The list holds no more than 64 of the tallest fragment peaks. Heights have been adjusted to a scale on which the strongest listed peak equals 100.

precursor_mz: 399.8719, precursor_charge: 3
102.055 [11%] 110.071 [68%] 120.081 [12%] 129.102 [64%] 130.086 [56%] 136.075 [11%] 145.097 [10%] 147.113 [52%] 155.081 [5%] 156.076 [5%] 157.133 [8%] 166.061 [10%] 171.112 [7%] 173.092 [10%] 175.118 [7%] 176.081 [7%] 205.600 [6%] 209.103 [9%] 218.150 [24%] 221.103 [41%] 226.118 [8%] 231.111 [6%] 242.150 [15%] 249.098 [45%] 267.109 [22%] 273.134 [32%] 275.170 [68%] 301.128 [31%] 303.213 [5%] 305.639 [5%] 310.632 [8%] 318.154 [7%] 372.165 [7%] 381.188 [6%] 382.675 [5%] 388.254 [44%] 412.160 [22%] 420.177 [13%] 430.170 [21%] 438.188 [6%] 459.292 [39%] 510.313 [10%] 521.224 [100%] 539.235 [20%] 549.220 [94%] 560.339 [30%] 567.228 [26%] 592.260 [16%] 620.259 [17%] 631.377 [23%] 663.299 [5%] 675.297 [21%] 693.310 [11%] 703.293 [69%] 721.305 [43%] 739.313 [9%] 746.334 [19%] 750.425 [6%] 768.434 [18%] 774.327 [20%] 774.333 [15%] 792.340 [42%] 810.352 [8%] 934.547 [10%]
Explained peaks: 147.113 -> y1 +K; 218.150 -> y2 +A; 275.170 -> y3 +G; 388.254 -> y4 +L; 459.292 -> y5 +A; 560.339 -> y6 +T; 631.377 -> y7 +A; 768.434 -> y8 +H; 267.109 -> b2 +EH; 430.170 -> b3 +Y; 567.228 -> b4 +H; 739.313 -> b6 +AT; 810.352 -> b7 +A; 129.102 -> y1-H2O; 130.086 -> y1-NH3; 750.425 -> y8-H2O; 249.098 -> b2-H2O; 412.160 -> b3-H2O; 549.220 -> b4-H2O; 620.259 -> b5-H2O; 310.632 -> b5-H2O^2+; 721.305 -> b6-H2O; 792.340 -> b7-H2O; 102.055 -> a1; 539.235 -> a4; 145.097 -> AT-CO internal; 155.081 -> AT-H2O internal; 171.112 -> LG internal; 173.092 -> AT internal; 209.103 -> HA internal; 242.150 -> ALG internal; 273.134 -> HY-CO internal; 301.128 -> HY internal; 372.165 -> YHA internal; 381.188 -> HATA internal; 438.188 -> HYH internal; 110.071 -> imm(H); 136.075 -> imm(Y)
Best hit: EHYHATALGAK, 99%
Mods: none | Elemental formula: C53H80N16O16 | Calculated monoisotopic mass: 1196.5938 Da | Intensity explained: 70% | Backbone bonds with an ion: 9 of 10 | Precursor neutral mass: 1196.594 Da | Residues whose order the peaks leave open: E1-H2

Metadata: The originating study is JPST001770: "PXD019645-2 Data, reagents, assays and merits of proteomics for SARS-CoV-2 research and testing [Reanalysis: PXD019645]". Digested with trypsin. Run on Orbitrap Fusion Lumos.